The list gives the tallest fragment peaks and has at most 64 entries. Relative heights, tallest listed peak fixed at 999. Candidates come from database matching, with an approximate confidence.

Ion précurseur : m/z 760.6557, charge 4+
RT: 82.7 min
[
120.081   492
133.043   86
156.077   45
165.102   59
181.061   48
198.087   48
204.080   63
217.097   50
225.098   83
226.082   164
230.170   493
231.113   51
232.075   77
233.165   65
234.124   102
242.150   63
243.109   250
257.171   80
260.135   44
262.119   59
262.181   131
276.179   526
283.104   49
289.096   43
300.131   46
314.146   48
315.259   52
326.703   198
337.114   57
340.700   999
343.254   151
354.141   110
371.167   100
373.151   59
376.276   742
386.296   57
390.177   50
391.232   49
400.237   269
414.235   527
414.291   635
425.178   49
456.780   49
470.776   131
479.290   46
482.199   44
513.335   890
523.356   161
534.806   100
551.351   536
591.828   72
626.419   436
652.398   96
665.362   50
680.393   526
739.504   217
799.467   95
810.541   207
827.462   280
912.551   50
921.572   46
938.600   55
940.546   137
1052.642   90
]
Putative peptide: [TMT6plex]-LAHEFLQNFC[Carbamidomethyl]AGNQQNQALLHK[TMT6plex], 99%
PTMs: a TMT 6/10/11-plex tag on the N-terminus, carbamidomethylation on C10 and a TMT 6/10/11-plex tag on K22 | Elemental formula: C129[13C]8H213N37[15N]2O37S | Calculated mass: 3038.5914 Da | Explained intensity: 85% | Cleavages seen: 16 of 21 | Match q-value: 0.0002 | Taxon: Mus musculus | Precursor neutral mass: 3038.594 Da | Stretches of unproven order: C10-Q15
Fragment matches: 376.28 y1; 513.34 y2; 257.17 y2^2+; 626.42 y3; 739.50 y4; 810.54 y5; 938.60 y6; 1052.64 y7; 343.25 b1; 414.29 b2; 551.35 b3; 276.18 b3^2+; 680.39 b4; 340.70 b4^2+; 827.46 b5; 414.24 b5^2+; 940.55 b6; 470.78 b6^2+; 534.81 b7^2+; 591.83 b8^2+; 665.36 b9^2+; 921.57 y6-NH3; 315.26 a1; 386.30 a2; 523.36 a3; 652.40 a4; 799.47 a5; 912.55 a6; 204.08 internal C[Carbamidomethyl]A-CO; 232.08 internal C[Carbamidomethyl]A; 234.12 internal NF-CO; 242.15 internal LQ; 243.11 internal QN; 262.12 internal NF; 289.10 internal C[Carbamidomethyl]AG; 300.13 internal GNQ; 314.15 internal NQA; 371.17 internal NQQ; 390.18 internal QNF; 120.08 immonium F; 133.04 immonium C(cam); 230.17 intact tag

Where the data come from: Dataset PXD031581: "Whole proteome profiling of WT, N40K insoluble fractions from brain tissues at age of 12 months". Material from Mus musculus was analysed. Sample details: run type: fraction series; material: hippocampus; time: 12 months of age; extract: RIPA-insoluble fraction (8 M urea, 2% SDS); tmt mix: wild type and N40K transgenic; fraction: 33. Enzyme: trypsin. Recorded with HCD fragmentation (instrument: Q Exactive HF).